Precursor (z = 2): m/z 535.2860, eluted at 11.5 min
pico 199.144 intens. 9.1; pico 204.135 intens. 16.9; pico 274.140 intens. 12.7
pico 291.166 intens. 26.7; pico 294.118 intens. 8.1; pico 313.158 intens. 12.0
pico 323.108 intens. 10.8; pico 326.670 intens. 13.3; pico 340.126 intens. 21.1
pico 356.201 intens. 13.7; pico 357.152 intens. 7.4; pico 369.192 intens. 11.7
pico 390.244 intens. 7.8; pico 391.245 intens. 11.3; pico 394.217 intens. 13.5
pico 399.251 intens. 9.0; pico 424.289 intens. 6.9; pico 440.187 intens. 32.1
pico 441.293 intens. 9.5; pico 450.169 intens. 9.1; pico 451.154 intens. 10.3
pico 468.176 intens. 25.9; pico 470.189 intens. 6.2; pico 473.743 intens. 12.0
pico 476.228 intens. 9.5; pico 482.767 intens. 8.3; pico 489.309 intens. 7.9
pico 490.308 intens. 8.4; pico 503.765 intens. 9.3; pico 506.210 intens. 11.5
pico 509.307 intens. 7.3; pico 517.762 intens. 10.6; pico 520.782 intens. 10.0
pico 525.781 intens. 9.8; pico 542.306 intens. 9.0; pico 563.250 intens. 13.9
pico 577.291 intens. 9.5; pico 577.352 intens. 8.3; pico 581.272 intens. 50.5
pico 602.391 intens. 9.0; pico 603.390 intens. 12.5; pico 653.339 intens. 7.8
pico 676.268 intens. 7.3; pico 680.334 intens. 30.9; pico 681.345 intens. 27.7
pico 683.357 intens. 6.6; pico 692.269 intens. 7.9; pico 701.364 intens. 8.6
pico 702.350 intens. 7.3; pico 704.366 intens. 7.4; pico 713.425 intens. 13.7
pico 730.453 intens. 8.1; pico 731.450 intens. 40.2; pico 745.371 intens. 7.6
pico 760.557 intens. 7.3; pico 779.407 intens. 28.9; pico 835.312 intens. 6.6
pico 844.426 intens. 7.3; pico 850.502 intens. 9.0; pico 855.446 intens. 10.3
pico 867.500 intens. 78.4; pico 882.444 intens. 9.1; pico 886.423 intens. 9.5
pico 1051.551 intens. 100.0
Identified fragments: 204.14 [y2 +GK], 291.17 [y3 +S], 489.31 [y5 +VV], 602.39 [y6 +L], 730.45 [y7 +Q], 867.50 [y8 +H], 340.13 [b3 +SDH], 468.18 [b4 +Q], 581.27 [b5 +L], 680.33 [b6 +V], 779.41 [b7 +V], 274.14 [y3-NH3], 713.43 [y7-NH3], 482.77 [y9-H2O 2+], 450.17 [b4-H2O], 451.15 [b4-NH3], 563.25 [b5-H2O], 440.19 [a4]
Interpretation: SDHQLVVSGK
Confidence: 99%
Alternatives: n/a
Source protein: Large ribosomal subunit protein uL2 (rplB, A5FMZ7); Residues: 198-207; Species: Flavobacterium johnsoniae

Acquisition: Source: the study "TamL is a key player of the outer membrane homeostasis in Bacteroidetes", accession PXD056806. The sample was sourced from Flavobacterium johnsoniae. Enzyme used for proteolysis: trypsin. Which instrument? timsTOF Pro.